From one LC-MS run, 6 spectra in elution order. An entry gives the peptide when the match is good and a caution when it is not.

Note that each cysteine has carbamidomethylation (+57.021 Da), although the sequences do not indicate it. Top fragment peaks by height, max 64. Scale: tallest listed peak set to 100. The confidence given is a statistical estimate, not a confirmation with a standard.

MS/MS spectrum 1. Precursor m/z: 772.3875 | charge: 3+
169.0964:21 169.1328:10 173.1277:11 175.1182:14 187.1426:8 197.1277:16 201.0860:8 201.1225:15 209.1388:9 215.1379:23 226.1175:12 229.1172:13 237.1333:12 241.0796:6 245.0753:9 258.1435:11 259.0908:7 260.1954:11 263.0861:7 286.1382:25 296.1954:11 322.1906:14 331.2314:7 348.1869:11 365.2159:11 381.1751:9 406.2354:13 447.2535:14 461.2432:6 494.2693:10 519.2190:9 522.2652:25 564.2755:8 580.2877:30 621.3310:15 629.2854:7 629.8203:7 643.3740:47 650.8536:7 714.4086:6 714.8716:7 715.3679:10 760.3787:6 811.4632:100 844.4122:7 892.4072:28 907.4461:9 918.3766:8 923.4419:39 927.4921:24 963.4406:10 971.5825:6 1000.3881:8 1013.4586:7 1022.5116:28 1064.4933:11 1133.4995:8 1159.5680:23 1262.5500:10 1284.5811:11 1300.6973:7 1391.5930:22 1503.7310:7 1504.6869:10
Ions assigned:
811.4632 → y8
643.3740 → y6
1391.5930 → b13
447.2535 → y4
322.1906 → y6++
406.2354 → y8++
296.1954 → int PVV
365.2159 → int PAPV
348.1869 → y3
1504.6869 → b14
1262.5500 → b12
381.1751 → int PPAD
1133.4995 → b11
629.2854 → int PPADTF
844.4122 → b8
714.4086 → y7
Proposed sequence: KSPPADTFSSDEELPAPVVSNK, fairly confident, 90%
Probably mixed in: DLAQGLVQDSPQTAGGSTEGTQR [z=3] - y1 175.1182, b2 229.1172, y4 461.2432, y9 892.4072, y10 963.4406, y11 1064.4933

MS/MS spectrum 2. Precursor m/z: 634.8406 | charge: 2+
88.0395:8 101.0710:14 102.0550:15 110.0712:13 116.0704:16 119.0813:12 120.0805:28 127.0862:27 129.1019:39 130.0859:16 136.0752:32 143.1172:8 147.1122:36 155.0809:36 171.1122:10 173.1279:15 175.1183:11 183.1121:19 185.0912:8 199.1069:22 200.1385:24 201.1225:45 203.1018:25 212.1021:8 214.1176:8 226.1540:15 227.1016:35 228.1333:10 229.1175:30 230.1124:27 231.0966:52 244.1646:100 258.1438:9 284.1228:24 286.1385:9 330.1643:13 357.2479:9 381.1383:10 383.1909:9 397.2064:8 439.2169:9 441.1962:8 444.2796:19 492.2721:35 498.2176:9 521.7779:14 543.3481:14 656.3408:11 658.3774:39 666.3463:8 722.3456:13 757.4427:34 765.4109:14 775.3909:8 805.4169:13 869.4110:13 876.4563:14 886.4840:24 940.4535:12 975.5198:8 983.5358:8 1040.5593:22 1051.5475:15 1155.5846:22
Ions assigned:
244.1646 → y2
201.1225 → a2
658.3774 → y6
129.1019 → y1-H2O
147.1122 → y1
492.2721 → y9++
757.4427 → y7
229.1175 → b2
886.4840 → y8
284.1228 → int GPE
1155.5846 → y11
1040.5593 → y10
444.2796 → y4
130.0859 → y1-NH3
226.1540 → y2-H2O
102.0550 → imm(E)
543.3481 → y5
258.1438 → a3
357.2479 → y3
383.1909 → b4
286.1385 → b3
441.1962 → int PEVD
983.5358 → y9
88.0395 → imm(D)
Proposed sequence: IDGPEVDVSLPK, confident, 99%

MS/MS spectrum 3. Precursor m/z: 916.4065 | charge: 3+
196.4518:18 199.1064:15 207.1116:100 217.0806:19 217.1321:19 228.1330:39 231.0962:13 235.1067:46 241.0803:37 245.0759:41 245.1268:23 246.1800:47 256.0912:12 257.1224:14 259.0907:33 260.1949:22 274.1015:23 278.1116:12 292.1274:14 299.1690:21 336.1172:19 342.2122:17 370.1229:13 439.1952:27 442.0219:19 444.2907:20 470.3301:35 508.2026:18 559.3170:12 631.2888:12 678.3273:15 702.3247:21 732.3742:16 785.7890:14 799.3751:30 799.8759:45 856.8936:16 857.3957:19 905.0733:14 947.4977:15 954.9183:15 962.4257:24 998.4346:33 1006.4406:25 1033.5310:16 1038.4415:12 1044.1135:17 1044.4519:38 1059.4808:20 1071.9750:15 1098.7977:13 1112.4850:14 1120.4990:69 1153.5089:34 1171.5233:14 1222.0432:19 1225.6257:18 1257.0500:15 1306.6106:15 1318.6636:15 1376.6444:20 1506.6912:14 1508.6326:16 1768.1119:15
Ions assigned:
207.1116 → a2
1120.4990 → y20++
246.1800 → y2
235.1067 → b2
998.4346 → y18++
274.1015 → int GDT
1376.6444 → y12
336.1172 → int YGD
508.2026 → b5
732.3742 → y6
947.4977 → y8
1257.0500 → y23++
1071.9750 → y19++
954.9183 → y17++
292.1274 → b3
256.0912 → int GDT-H2O
Proposed sequence: AYGDTPFSSGCVEANEDSKLEEDVK, fairly confident, 90%
Probably mixed in: GGIAAYNMGDGNVHSYENVDGSTTGRDYSNDVVAR [z=4] - b3 228.1330, b4 299.1690, y4 444.2907, y5 559.3170

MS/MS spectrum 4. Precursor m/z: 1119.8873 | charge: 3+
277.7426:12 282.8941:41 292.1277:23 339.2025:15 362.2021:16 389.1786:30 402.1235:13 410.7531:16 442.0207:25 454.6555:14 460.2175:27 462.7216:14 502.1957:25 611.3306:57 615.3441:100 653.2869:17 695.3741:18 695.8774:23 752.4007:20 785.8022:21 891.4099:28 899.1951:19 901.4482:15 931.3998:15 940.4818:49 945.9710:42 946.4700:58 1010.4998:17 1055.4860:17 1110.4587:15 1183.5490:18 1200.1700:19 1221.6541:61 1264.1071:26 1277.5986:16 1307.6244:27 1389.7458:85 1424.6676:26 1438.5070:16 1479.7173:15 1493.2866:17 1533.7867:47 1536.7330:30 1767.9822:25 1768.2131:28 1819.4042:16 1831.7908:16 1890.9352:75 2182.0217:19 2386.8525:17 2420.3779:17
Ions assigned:
615.3441 → y6
1389.7458 → y14
1890.9352 → y19
1221.6541 → y12
946.4700 → y19++ isotope
611.3306 → y12++
940.4818 → y9
1533.7867 → y16
945.9710 → y19++
1536.7330 → y30++
389.1786 → int PQY
460.2175 → int PQYA
502.1957 → int PEMGS
695.8774 → y14++ isotope
292.1277 → int QY
752.4007 → y7
695.3741 → y14++
362.2021 → y3
901.4482 → b9-H2O
339.2025 → int LPQ
Proposed sequence: ATLPQYASSASVYQPEMGSPAPAITSHPGVTNK, fairly confident, 90%

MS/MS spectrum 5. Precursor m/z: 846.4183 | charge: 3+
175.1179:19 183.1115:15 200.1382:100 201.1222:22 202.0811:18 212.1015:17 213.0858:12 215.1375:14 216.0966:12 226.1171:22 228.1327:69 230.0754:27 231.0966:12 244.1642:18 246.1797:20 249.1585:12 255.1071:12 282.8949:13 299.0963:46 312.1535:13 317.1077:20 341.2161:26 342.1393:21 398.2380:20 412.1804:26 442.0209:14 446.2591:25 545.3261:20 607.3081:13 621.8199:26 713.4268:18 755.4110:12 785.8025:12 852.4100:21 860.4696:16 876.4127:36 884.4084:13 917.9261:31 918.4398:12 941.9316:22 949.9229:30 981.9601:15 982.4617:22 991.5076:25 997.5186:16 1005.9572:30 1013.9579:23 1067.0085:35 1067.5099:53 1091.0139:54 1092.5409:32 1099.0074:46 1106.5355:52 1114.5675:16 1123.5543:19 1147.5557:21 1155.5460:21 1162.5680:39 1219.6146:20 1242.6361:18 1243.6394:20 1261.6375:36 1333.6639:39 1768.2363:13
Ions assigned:
200.1382 → a2
228.1327 → b2
1067.5099 → y22-CH4SO++ isotope
1099.0074 → y22++
876.4127 → y18++
1067.0085 → y22-CH4SO++
917.9261 → y19-CH4SO++
949.9229 → y19++
341.2161 → b3
1013.9579 → y20++
982.4617 → y20-CH4SO++ isotope
1155.5460 → y23++
398.2380 → b4
175.1179 → y1
1123.5543 → y23-CH4SO++
981.9601 → y20-CH4SO++
216.0966 → int GAS
Proposed sequence: NIIGLQM[Oxidation]GTNAGASQAGMTGYGRPR, leaning, 70%; or NIIGLQMGTNAGASQAGM[Oxidation]TGYGRPR, doubtful, 20%
The fragments leave the site open.

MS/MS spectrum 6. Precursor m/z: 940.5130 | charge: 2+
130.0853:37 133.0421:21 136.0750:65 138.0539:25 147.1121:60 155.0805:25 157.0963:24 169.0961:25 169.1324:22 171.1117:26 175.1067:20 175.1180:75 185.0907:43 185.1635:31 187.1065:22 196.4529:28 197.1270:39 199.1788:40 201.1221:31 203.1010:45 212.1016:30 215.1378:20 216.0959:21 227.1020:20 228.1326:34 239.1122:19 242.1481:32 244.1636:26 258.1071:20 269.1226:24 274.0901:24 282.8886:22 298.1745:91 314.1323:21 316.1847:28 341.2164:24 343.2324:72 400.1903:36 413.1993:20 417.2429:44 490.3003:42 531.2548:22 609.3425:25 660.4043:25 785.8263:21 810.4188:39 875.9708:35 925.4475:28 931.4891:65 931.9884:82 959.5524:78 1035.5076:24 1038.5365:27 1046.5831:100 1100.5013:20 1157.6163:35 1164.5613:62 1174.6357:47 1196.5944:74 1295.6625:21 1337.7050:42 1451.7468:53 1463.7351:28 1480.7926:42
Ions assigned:
1046.5831 → y10
298.1745 → b3-H2O
931.9884 → p-NH3++
959.5524 → y9
343.2324 → y3
136.0750 → imm(Y)
147.1121 → y1
1451.7468 → y13
1174.6357 → y11
203.1010 → b2
185.0907 → b2-H2O
1337.7050 → y12
490.3003 → y4
197.1270 → int PV
130.0853 → y1-NH3
1157.6163 → y11-NH3
228.1326 → int LN
316.1847 → b3
171.1117 → int GL
660.4043 → y6
341.2164 → int ILN
169.1324 → int PV-CO
216.0959 → int QS
175.1067 → a2
215.1378 → int TI
Proposed sequence: TTILNYQSPTTGLFPVK, confident, 99%

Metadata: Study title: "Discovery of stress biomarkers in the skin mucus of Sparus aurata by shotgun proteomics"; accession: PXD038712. The analysed material came from Sparus aurata. Proteolysis: trypsin. Recorded on Q Exactive.